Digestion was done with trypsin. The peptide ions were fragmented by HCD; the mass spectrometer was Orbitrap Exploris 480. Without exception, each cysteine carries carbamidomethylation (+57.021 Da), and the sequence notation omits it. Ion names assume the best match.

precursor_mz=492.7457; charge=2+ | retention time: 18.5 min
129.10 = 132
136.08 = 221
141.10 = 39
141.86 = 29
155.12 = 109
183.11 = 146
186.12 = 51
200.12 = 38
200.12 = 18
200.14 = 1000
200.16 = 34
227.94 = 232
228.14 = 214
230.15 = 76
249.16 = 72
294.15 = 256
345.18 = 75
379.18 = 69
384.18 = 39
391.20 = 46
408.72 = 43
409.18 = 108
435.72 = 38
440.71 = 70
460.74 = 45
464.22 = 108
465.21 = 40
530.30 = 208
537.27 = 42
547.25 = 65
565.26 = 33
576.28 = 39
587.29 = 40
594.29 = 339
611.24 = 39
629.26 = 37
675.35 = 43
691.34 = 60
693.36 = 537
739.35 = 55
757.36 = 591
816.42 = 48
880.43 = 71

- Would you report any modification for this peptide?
  Yes. Reportable: oxidation on M7.

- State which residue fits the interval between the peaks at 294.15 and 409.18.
  The interval measures 115.03 and matches aspartate (D), residue mass 115.03.

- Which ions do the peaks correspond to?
  294.15 [y2 +M[Oxidation]K], 409.18 [y3 +D], 537.27 [y4 +K], 594.29 [y5 +G], 757.36 [y6 +Y], 379.18 [y6++], 435.72 [y7++ +L], 228.14 [b2 +NL], 391.20 [b3 +Y], 691.34 [b6 +GKD], 129.10 [y1-H2O], 230.15 [y2-CH4SO], 345.18 [y3-CH4SO], 530.30 [y5-CH4SO], 576.28 [y5-H2O], 693.36 [y6-CH4SO], 739.35 [y6-H2O], 200.14 [a2], 460.74 [parent-CH4SO++], 186.12 [int. GK], 464.22 [int. YGKD], 136.08 [immonium Y]

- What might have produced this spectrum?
  * NLYGKDM[Oxidation]K | firm, 99%

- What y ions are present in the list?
  y2, y3, y4, y5, y6 and y7.

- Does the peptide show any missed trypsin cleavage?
  1; cleavage was missed after K5.

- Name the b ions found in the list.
  b2, b3 and b6.

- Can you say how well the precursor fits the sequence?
  The mass error is +2.3 ppm, as the calculated m/z is 492.7446.